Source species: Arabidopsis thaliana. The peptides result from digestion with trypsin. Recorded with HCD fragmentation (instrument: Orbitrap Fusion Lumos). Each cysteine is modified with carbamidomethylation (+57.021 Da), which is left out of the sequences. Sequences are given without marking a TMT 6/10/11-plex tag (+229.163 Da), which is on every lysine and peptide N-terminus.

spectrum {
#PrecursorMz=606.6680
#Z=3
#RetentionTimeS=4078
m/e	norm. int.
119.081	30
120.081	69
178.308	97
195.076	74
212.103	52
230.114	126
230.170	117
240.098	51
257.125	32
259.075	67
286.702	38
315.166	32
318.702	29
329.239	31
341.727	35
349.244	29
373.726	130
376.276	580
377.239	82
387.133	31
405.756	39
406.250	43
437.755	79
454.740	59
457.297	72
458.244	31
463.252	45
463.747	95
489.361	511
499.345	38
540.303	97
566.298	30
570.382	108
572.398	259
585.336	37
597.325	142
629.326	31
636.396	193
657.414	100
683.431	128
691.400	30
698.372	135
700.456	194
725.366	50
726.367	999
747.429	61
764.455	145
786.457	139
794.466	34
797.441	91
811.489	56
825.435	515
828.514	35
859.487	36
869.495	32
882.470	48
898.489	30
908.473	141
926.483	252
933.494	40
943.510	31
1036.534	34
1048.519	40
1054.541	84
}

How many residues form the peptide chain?
Residue count: 11.

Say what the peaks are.
726.367: b4
376.276: y1
825.435: b5
489.361: y2
572.398: y3-CH4SO
926.483: b6
700.456: y4-CH4SO
636.396: y3
764.455: y4
597.325: b3
908.473: b6-H2O
698.372: a4
230.114: TQ internal
230.170: whole tag
540.303: b2
797.441: a5
1054.541: b7
377.239: b1
120.081: F immonium
747.429: y4-NH3
212.103: TQ-H2O internal
286.702: y3-CH4SO²⁺
585.336: precursor-CH4SO³⁺
828.514: y5-CH4SO
1036.534: b7-H2O
257.125: QQ internal
898.489: a6
349.244: a1
318.702: y3²⁺

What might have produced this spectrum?
FYGEVTQQM[Oxidation]LK
Match confidence: confident, 99%

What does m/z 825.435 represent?
The peak at m/z 825.435 is assigned to b5, which represents the first 5 residues (FYGEV), charge 1+.